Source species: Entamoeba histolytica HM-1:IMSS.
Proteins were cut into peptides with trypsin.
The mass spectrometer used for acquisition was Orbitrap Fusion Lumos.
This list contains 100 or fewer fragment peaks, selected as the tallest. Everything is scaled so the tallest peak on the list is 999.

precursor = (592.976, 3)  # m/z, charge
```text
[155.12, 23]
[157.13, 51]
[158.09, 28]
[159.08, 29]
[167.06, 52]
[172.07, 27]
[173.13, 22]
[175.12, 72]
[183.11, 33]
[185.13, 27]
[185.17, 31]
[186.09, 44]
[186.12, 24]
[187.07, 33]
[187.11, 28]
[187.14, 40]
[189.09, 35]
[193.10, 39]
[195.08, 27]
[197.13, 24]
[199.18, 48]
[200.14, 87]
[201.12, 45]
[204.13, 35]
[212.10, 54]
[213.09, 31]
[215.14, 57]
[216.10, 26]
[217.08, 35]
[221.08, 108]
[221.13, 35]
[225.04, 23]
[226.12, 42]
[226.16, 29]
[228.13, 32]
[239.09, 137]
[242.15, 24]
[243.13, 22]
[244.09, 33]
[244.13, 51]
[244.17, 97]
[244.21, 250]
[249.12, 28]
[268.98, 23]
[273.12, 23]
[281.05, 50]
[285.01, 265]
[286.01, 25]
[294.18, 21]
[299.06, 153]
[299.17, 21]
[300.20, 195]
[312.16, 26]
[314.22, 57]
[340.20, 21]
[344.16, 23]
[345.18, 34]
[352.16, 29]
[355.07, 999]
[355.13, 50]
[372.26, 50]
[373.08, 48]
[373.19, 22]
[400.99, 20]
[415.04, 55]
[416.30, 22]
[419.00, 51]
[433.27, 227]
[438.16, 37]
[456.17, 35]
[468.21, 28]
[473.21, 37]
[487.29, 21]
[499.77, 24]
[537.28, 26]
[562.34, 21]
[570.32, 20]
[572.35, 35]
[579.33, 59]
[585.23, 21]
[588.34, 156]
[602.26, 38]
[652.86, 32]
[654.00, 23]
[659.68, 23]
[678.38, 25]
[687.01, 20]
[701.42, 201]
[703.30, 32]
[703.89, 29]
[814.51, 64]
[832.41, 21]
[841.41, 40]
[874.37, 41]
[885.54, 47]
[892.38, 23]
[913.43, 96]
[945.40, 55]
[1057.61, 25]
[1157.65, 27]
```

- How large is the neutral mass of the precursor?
  1775.906 Da, which is the difference m/z − 1.00728 multiplied by 3.

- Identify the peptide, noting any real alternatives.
  QQDTFTGNALLTDKPK
Reliability: very strong, 99%
Also possible: nothing close

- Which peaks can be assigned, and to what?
  226.16: y2-H2O, 244.17: y2, 344.16: a3, 355.13: b3-NH3, 372.26: y3, 456.17: b4-NH3, 473.21: b4, 487.29: y4, 570.32: y5-H2O, 579.33: y11^2, 588.34: y5, 602.26: b5-H2O, 652.86: y12^2, 701.42: y6, 703.30: b6-H2O, 814.51: y7, 874.37: b8-H2O, 885.54: y8, 892.38: b8, 945.40: b9-H2O, 1157.65: y11

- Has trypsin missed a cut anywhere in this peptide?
  No site was missed.

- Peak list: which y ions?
  y2, y3, y4, y5, y6, y7, y8, y11 and y12.

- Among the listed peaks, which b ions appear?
  b4 and b8.

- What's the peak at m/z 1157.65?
  The ion y11 accounts for m/z 1157.65: the last 11 residues (TGNALLTDKPK), charge 1+.